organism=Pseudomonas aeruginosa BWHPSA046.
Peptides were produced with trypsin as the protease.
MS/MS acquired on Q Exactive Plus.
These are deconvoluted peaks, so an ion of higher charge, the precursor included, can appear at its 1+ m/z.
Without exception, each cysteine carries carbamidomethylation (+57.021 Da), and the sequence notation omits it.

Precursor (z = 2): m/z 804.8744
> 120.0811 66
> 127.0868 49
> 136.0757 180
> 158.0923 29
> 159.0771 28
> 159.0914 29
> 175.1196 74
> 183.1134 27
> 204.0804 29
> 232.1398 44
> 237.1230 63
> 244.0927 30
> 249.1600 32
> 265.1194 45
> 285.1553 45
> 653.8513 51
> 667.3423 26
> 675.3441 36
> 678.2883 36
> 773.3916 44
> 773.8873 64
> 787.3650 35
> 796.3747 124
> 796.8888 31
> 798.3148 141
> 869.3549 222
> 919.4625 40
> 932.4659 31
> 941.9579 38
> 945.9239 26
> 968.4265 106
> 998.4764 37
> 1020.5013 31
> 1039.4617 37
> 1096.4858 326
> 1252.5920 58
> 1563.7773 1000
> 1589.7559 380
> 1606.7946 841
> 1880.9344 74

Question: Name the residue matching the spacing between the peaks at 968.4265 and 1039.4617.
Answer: The two peaks differ by 71.0352; this matches alanine (A), residue mass 71.0371.

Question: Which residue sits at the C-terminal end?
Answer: The residue is arginine (R).

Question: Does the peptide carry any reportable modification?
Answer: None.

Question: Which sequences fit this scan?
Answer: GLDAGVGAVAGSFCDGR [99%]

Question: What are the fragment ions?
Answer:
1096.49,y11
869.35,y8
798.31,y7
796.37,precursor-NH3^2
968.43,y9
175.12,y1
120.08,immonium F
1252.59,y13
285.16,internal-AGVG
232.14,y2
1039.46,y10
244.09,internal-DAG
158.09,y1-NH3

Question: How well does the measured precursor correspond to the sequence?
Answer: Error -1.2 ppm vs. calculated m/z 804.8754.

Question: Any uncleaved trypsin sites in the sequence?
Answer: Zero missed sites.

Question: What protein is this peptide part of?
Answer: Biotin/lipoate A/B protein ligase family protein (lipL, A0A069PY29), residues 120 to 136; number of other genes with the same peptide: 3.